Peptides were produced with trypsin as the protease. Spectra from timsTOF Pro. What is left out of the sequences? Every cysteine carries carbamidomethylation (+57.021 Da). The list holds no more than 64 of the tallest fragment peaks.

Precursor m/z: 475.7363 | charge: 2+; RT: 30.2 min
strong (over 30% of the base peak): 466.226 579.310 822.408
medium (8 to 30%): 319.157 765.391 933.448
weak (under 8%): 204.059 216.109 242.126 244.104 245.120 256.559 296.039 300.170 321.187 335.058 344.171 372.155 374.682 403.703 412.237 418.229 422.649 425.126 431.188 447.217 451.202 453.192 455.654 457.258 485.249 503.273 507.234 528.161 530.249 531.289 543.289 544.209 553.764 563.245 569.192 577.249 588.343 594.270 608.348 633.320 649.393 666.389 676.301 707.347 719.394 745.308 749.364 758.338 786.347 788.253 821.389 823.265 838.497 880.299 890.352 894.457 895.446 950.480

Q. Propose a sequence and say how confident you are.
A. GAGWLFGDK 0.99

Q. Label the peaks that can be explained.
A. int GW (244.104); int WL (300.170); y_3 (319.157); y_6-NH3(2+) (374.682); y_4 (466.226); b_5 (485.249); y_5 (579.310); y_6 (765.391); b_8-H2O (786.347); y_7 (822.408)